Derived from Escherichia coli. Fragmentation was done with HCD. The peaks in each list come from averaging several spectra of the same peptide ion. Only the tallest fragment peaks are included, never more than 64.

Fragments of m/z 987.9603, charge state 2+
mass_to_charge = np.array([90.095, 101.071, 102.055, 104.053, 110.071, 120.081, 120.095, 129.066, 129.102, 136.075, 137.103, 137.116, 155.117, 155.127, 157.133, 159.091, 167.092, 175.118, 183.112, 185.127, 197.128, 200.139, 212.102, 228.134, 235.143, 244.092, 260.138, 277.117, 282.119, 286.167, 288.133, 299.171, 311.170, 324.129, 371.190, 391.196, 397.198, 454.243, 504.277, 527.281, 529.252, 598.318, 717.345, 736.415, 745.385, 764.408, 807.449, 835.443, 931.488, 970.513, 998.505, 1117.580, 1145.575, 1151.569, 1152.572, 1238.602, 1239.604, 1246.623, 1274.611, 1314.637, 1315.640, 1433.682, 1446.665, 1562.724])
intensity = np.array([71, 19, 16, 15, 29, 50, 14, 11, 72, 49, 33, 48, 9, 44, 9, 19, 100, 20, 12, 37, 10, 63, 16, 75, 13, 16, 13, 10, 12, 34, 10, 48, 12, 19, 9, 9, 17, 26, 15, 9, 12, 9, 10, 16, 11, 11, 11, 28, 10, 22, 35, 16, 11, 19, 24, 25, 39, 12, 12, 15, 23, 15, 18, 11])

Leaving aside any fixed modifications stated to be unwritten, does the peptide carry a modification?
Yes, modified as follows: a heavy SILAC label on R3 and a heavy SILAC label on K16.

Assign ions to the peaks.
y1 +K(+8.01) 155.127, y2 +M 286.167, y4 +NE 529.252, b2 +TW 288.133, b3 +R(+10.01) 454.243, b6 +PNV 764.408, b7 +A 835.443, b8 +Y 998.505, b9 +F 1145.575, b10 +E 1274.611, b12 +GD 1446.665, y1-H2O 137.116, y3-H2O 397.198, a2 260.138, a6 736.415, a7 807.449, a8 970.513, a9 1117.580, a10 1246.623, internal PNV 311.170, imm. E 102.055, imm. M 104.053, imm. F 120.081, imm. Y 136.075, imm. W 159.091

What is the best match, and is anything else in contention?
TWR(+10.01)PNVAYFEGDNEMK(+8.01)
Probability correct: 99%
Close rivals: -